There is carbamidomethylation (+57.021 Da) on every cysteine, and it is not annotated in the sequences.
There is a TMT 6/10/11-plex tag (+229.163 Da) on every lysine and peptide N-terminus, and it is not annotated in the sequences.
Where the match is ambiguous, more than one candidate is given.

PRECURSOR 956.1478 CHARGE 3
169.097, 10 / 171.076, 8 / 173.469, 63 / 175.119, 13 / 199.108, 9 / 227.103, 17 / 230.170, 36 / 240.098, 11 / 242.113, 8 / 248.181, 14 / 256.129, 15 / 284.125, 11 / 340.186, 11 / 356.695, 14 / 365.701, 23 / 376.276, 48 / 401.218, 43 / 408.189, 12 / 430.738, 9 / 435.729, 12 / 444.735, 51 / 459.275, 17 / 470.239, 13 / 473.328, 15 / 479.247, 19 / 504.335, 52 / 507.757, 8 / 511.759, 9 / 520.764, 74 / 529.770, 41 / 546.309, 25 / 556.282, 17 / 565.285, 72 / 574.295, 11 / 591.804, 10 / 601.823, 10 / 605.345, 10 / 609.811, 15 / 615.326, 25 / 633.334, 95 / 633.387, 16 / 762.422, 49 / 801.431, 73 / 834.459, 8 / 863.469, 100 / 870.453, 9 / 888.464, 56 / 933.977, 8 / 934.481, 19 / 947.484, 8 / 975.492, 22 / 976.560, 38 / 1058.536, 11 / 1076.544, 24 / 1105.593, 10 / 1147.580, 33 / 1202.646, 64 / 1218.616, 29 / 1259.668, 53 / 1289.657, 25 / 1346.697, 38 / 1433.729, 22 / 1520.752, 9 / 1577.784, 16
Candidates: {"ASASSPASSTAAAGSSSGPELTEEQK": "99%"}
Error: -1.0 ppm
Share of listed intensity explained: 61%
Bonds covered: 19 of 25
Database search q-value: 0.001
Protein: Small glutamine-rich tetratricopeptide repeat-containing protein 2-like protein (CTHT_0031300, G0S4K2)
Taxon: Chaetomium thermophilum
Precursor neutral mass: 2865.422 Da
Stretches of unproven order: A1-A3, P6-A7, G14-S16
Peak annotations: {"863.469": "y5", "633.334": "b5", "801.431": "b7", "1202.646": "y8", "888.464": "b8", "1259.668": "y9", "504.335": "y2", "762.422": "y4", "376.276": "y1", "976.560": "y6", "230.170": "intact tag", "1147.580": "b11", "1218.616": "b12", "615.326": "b5-H2O", "546.309": "b4", "1289.657": "b13", "1076.544": "b10", "975.492": "b9", "1433.729": "precursor++", "459.275": "b3", "227.103": "internal PE", "1577.784": "y13", "256.129": "internal SPA", "284.125": "internal GPE", "1058.536": "b10-H2O", "340.186": "internal PEL", "605.345": "a5", "601.823": "y8++", "169.097": "internal PA", "1105.593": "y7", "199.108": "internal PE-CO", "870.453": "b8-H2O", "1520.752": "b16", "242.113": "internal SGP"}

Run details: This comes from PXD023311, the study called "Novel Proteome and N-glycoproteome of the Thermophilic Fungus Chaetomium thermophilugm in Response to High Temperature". The sample was taken from Thermochaetoides thermophila. Conditions of this sample: strain: CGMCC 3.17990; material: mycelium; medium: CCM medium; time: 3 days growth; temperature: 30, 50 and 55 °C mixed in one TMT set; fraction: 4. The enzyme used for digestion was trypsin. Instrument: Q Exactive Plus (fragmentation by HCD).